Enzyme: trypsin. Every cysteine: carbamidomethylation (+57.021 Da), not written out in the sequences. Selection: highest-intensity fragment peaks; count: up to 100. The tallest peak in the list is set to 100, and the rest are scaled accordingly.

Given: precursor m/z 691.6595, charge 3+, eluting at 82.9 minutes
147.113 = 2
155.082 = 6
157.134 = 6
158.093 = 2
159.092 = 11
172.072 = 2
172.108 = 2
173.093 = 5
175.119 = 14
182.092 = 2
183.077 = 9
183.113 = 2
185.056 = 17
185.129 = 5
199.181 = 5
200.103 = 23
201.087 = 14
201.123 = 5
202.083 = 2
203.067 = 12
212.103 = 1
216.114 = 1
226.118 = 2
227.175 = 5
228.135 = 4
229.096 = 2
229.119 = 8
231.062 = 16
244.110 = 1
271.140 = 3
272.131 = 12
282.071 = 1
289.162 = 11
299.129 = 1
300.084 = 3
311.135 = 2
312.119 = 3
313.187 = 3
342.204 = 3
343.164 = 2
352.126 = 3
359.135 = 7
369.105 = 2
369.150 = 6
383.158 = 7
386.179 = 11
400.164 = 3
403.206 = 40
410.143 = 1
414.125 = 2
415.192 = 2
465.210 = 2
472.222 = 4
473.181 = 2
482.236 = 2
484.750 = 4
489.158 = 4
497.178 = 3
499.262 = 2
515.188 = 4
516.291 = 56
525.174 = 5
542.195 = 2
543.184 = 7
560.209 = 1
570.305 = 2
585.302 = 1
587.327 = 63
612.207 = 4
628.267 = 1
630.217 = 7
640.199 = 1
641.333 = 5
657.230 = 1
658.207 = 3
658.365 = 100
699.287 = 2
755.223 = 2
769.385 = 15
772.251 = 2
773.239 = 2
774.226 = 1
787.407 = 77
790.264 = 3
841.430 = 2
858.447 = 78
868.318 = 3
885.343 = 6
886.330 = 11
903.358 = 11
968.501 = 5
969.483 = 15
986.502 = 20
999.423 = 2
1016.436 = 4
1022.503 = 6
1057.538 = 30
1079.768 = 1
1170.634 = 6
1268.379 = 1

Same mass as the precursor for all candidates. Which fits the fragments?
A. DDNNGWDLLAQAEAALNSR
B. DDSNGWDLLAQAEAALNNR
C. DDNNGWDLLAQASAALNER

B fits best. Matching the b and y ions to the spectrum gives 2 for A, 16 for B and 2 for C.

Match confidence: secure, 99%
Ions assigned:
- y1, 175.119
- y2, 289.162
- y3, 403.206
- y4, 516.291
- y5, 587.327
- y6, 658.365
- y7, 787.407
- y8, 858.447
- y9, 986.502
- y10, 1057.538
- y11, 1170.634
- b2, 231.062
- b5, 489.158
- b7, 790.264
- b8, 903.358
- b9, 1016.436
- y1-NH3, 158.093
- y3-NH3, 386.179
- y4-NH3, 499.262
- y5-NH3, 570.305
- y6-NH3, 641.333
- y9-H2O, 968.501
- y9-NH3, 969.483
- y9-H2O^2, 484.750
- b3-H2O, 300.084
- b4-H2O, 414.125
- b6-H2O, 657.230
- b6-NH3, 658.207
- b7-H2O, 772.251
- b7-NH3, 773.239
- b8-H2O, 885.343
- b8-NH3, 886.330
- a2, 203.067
- int. LA-CO, 157.134
- int. NG, 172.072
- int. AQ-CO, 172.108
- int. AE-CO, 173.093
- int. AE-H2O, 183.077
- int. LA, 185.129
- int. LL-CO, 199.181
- int. AQ, 200.103
- int. AE, 201.087
- int. DL-CO, 201.123
- int. SN, 202.083
- int. GW-CO, 216.114
- int. LL, 227.175
- int. LN, 228.135
- int. DL, 229.119
- int. GW, 244.110
- int. AQA, 271.140
- int. LAQ, 313.187
- int. DLL, 342.204
- int. AEAA, 343.164
- int. GWD, 359.135
- int. GWDL, 472.222
- int. NGWD, 473.181
- imm W, 159.092